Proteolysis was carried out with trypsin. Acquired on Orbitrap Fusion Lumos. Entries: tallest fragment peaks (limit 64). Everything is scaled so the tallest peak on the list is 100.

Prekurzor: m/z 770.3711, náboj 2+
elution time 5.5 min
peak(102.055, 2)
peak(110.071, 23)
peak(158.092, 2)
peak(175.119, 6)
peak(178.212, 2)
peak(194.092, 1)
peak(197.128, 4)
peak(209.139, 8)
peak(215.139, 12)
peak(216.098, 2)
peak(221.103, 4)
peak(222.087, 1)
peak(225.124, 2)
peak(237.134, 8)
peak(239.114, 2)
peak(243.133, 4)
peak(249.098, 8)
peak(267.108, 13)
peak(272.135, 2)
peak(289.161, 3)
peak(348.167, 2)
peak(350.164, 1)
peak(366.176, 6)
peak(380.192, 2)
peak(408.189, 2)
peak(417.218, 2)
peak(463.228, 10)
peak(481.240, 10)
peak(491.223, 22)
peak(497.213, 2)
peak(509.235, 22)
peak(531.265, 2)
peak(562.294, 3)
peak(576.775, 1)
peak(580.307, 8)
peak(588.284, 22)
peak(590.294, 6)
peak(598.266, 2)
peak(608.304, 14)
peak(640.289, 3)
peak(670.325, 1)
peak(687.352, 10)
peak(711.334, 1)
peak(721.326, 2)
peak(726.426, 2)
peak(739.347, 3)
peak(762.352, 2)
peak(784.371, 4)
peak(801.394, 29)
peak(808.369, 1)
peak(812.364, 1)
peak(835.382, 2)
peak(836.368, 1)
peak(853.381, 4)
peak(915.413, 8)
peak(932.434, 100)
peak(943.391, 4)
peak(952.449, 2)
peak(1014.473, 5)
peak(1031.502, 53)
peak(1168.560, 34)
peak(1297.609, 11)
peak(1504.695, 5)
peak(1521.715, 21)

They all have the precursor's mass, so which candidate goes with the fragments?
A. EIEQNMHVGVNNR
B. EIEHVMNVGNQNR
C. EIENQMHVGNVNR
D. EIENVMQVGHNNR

Choice B, EIEHVMNVGNQNR.

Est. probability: 0.99
Assigned peaks:
- 102.055: a1
- 110.071: Imm-H
- 158.092: y1-NH3
- 175.119: y1
- 209.139: internal-HV-CO
- 215.139: a2
- 225.124: b2-H2O
- 237.134: internal-HV
- 239.114: internal-EH-CO
- 243.133: b2
- 249.098: internal-EH-H2O
- 267.108: internal-EH
- 272.135: y2-NH3
- 289.161: y2
- 348.167: internal-EHV-H2O
- 366.176: internal-EHV
- 380.192: internal-IEH
- 417.218: y3
- 481.240: a4
- 491.223: b4-H2O
- 497.213: internal-EHVM
- 509.235: b4
- 531.265: y4
- 580.307: a5
- 588.284: y5
- 590.294: b5-H2O
- 608.304: b5
- 670.325: y6-NH3
- 687.352: y6
- 721.326: b6-H2O
- 739.347: b6
- 784.371: y7-NH3
- 801.394: y7
- 835.382: b7-H2O
- 836.368: b7-NH3
- 853.381: b7
- 915.413: y8-NH3
- 932.434: y8
- 952.449: b8
- 1014.473: y9-NH3
- 1031.502: y9
- 1168.560: y10
- 1297.609: y11